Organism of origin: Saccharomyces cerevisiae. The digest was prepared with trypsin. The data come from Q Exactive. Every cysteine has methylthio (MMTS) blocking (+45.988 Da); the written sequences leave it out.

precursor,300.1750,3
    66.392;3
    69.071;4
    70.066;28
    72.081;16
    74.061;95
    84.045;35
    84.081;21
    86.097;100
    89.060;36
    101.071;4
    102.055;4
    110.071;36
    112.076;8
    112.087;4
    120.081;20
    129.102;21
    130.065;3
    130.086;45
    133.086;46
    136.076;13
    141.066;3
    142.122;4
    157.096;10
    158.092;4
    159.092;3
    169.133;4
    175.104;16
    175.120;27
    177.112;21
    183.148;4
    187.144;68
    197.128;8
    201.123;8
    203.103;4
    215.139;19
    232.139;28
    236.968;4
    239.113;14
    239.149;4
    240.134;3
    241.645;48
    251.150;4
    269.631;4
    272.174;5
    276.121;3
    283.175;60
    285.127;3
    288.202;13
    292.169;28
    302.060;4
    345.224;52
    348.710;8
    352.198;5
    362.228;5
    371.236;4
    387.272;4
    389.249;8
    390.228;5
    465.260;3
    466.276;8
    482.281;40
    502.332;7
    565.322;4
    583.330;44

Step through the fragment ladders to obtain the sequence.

The precursor ion (m/z 300.1750, charge 3+) has a neutral mass of 897.503 Da.

For the y series, read from the C-terminus and start from water plus a proton (19.018):
y1 175.120: +156.102 = R
y2 232.139: +57.019 = G
y3 345.224: +113.085 = L/I
y4 482.281: +137.057 = H
y5 583.330: +101.049 = T
Going from the last y ion to the whole peptide (MH+): 315.18 = residues left unassigned

These singly charged ions give only part of the sequence: <315.18>THLGR. Each L may be isoleucine.

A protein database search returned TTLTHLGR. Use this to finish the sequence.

315.18: TTL, 315.179 by calculation
Peptide mass: 897.503 Da (calculated).

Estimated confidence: very strong
Assignments: {"74.061": "a1", "86.097": "immonium L/I", "110.071": "immonium H", "112.087": "immonium R-NH3", "158.092": "y1-NH3", "175.104": "a2", "175.120": "y1", "187.144": "int. TL-CO", "197.128": "int. TL-H2O", "203.103": "b2", "215.139": "int. TL", "232.139": "y2", "239.113": "int. TH", "241.645": "y4²⁺", "251.150": "int. HL", "292.169": "y5²⁺", "345.224": "y3", "348.710": "y6²⁺", "352.198": "int. LTH", "390.228": "y7-H2O²⁺", "465.260": "y4-NH3", "482.281": "y4", "565.322": "y5-H2O", "583.330": "y5"}